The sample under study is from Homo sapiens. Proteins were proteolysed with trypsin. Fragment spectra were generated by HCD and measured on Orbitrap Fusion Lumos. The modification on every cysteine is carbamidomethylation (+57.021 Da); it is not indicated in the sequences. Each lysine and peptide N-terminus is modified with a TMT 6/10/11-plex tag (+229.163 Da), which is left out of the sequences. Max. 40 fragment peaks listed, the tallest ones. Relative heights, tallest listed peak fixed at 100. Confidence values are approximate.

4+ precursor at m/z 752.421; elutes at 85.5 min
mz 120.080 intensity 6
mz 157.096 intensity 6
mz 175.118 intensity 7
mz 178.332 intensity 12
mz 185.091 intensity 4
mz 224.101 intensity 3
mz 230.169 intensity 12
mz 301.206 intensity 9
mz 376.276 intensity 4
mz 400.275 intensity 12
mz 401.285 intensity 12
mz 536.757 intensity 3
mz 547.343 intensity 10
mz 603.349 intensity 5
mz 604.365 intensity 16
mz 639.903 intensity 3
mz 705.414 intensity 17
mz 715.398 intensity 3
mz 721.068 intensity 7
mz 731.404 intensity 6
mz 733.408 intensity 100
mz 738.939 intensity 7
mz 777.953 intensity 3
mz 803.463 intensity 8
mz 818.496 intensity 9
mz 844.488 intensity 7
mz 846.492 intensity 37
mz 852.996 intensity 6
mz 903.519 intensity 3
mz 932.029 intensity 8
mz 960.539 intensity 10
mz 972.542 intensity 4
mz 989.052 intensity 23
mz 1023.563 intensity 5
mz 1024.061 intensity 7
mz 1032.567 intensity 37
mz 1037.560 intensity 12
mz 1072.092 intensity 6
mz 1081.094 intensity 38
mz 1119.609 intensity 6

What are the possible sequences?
{"AVFGELPSGGGTVEKFQLQSDLLR": 0.99}

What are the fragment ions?
mz,ion
120.080,immonium F
157.096,int PS-CO
175.118,y1
185.091,int PS
230.169,whole tag
301.206,b1
400.275,b2
401.285,y3
547.343,b3
603.349,y5
604.365,b4
705.414,a5
715.398,b5-H2O
721.068,y18+++
731.404,y6
733.408,b5
738.939,y10++
803.463,y11++
818.496,a6
844.488,y7
846.492,b6
852.996,y12++
903.519,y13++
932.029,y14++
960.539,y15++
972.542,y8
989.052,y16++
1023.563,y17-H2O++
1024.061,y17-NH3++
1032.567,y17++
1072.092,y18-H2O++
1081.094,y18++
1119.609,y9

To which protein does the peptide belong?
Galactose mutarotase (GALM, Q96C23), residues 7 to 30.

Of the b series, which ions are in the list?
b1, b2, b3, b4, b5 and b6.